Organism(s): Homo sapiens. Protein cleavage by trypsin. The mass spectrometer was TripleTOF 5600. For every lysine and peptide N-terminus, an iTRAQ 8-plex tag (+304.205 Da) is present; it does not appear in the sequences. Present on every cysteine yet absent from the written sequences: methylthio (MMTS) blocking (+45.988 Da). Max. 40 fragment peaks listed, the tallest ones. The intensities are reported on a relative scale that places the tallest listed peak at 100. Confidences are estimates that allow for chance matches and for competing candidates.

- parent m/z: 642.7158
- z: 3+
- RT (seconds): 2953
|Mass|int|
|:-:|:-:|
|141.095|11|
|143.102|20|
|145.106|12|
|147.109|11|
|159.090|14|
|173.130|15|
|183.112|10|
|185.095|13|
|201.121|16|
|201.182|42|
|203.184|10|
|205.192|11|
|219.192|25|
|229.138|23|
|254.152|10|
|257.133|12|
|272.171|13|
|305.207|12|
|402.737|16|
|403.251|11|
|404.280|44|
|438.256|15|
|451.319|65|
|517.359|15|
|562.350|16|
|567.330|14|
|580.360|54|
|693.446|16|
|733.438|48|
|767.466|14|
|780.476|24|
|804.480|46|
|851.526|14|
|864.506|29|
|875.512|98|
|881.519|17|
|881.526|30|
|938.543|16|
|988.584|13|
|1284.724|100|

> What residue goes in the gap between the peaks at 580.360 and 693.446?
The gap equals 113.086 and corresponds to leucine or isoleucine (L/I), which has a residue mass of 113.084.

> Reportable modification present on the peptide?
No, none.

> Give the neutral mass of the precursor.
By the relation M = (m/z − 1.00728) × 3, M is 1925.126 Da.

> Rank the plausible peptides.
VLSEAAISASLEK
Probability correct: 99%

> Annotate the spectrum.
y_1 = 451.32 | y_2 = 580.36 | y_3 = 693.45 | y_4 = 780.48 | y_5 = 851.53 | y_6 = 938.54 | b_1 = 404.28 | b_2 = 517.36 | b_4 = 733.44 | b_5 = 804.48 | b_6 = 875.51 | b_7 = 988.58 | y_2-H2O = 562.35 | internal LS-H2O = 183.11 | internal LS = 201.12